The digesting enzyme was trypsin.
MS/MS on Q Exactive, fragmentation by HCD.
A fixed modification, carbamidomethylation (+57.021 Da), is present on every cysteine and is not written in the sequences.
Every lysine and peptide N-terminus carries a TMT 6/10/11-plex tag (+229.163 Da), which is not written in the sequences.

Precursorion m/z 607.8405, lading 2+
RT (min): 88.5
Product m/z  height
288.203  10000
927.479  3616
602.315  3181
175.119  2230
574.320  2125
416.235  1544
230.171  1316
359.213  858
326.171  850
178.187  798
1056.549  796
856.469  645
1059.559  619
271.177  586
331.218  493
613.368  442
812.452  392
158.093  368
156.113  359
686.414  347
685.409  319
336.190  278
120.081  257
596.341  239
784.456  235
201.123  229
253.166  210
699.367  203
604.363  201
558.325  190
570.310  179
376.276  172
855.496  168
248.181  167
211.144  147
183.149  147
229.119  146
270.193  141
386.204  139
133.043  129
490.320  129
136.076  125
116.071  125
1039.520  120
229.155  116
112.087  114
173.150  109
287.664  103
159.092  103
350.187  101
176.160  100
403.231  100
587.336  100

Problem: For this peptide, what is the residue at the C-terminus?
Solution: Arginine, symbol R.

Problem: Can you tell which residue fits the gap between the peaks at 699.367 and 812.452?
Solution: Gap: 113.085 | Match: leucine or isoleucine (L/I) | Residue mass: 113.084

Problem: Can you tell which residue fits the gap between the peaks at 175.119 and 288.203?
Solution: That is a gap of 113.084, so it matches leucine or isoleucine (L/I) (residue mass 113.084).

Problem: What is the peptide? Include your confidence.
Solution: EGWPLDIR, probability 99%

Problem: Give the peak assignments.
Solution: 112.087 imm(R-NH3) | 158.093 y1-NH3 | 159.092 imm(W) | 175.119 y1 | 183.149 internal PL-CO | 201.123 internal LD-CO | 211.144 internal PL | 229.119 internal LD | 230.171 cleaved tag | 270.193 y2-H2O | 271.177 y2-NH3 | 288.203 y2 | 326.171 internal PLD | 331.218 a1 | 359.213 b1 | 386.204 y3-NH3 | 403.231 y3 | 416.235 b2 | 574.320 a3 | 596.341 y5-NH3 | 602.315 b3 | 613.368 y5 | 699.367 b4 | 784.456 a5 | 812.452 b5 | 856.469 y7 | 927.479 b6